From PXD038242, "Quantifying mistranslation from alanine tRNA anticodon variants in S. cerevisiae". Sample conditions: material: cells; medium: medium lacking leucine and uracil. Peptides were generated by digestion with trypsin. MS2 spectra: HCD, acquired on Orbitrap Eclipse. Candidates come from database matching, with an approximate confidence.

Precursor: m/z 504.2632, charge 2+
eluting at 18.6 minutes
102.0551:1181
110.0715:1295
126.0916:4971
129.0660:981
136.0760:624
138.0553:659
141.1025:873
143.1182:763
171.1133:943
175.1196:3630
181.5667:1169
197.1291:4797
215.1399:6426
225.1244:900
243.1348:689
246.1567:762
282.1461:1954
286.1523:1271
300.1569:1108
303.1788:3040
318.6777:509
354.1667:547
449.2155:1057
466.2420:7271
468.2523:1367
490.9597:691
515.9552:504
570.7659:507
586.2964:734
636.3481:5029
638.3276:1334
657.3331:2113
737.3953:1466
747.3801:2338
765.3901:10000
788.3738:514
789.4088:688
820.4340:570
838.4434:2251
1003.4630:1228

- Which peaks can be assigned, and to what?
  {"102.0551": "a1+", "126.0916": "imm K(ac)-NH3", "136.0760": "imm Y", "143.1182": "imm K(ac)", "175.1196": "y1+", "215.1399": "a2+", "225.1244": "b2-H2O+", "243.1348": "b2+", "282.1461": "internal-EK[+42.0106]-H2O", "286.1523": "y2-NH3+", "300.1569": "internal-EK[+42.0106]", "303.1788": "y2+", "318.6777": "y4++", "354.1667": "b3-H2O+", "449.2155": "y3-NH3+", "466.2420": "y3+", "636.3481": "y4+", "747.3801": "y5-H2O+", "765.3901": "y5+"}

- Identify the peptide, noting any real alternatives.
  EIEK[+42.0106]YQR [confident]

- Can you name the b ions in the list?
  b2.

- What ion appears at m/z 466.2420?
  The peak at m/z 466.2420 is y3+: the last 3 residues (YQR), charge 1+.